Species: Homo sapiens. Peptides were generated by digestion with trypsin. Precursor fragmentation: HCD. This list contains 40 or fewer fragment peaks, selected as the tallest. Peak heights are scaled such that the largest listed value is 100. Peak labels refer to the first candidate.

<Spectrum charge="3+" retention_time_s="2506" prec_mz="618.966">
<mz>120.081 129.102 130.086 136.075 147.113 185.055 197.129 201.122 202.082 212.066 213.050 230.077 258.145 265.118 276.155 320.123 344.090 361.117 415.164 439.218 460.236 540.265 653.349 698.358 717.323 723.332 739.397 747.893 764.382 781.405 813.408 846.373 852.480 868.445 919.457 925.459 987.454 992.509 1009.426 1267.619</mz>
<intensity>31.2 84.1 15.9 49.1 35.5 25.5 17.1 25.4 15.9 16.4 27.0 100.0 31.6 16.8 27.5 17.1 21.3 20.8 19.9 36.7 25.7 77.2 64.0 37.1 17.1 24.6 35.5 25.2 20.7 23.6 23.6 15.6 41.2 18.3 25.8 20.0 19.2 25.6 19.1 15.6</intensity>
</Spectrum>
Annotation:
y1+ +K	147.113
y2+ +E	276.155
y3+ +Y	439.218
y4+ +T	540.265
y5+ +I	653.349
y6+ +Q	781.405
y7+ +S	868.445
y8+ +G	925.459
y11+ +LND	1267.619
y12++ +K	698.358
y13++ +V	747.893
y14++ +M	813.408
b2+ +DN	230.077
b3+ +M	361.117
b9+	987.454
y1-H2O+	129.102
y1-NH3+	130.086
y2-H2O+	258.145
y6-NH3+	764.382
b2-H2O+	212.066
b2-NH3+	213.050
b3-NH3+	344.090
b15-NH3++	846.373
a2+	202.082
int TY	265.118
imm. Y	136.075
Rank 1: DNMVKLNDGSQITYEK
ID confidence: high, 99%
Other contenders: none
Mods: none
Formula: C78H127N21O29S
Monoisotopic mass: 1853.8829 Da
Explained intensity: 71%
From protein: Apoptosis-inducing factor 1, mitochondrial (AIFM1, O95831)
Residues: 240-255
Order taken from the database: D1-N2, L6-D8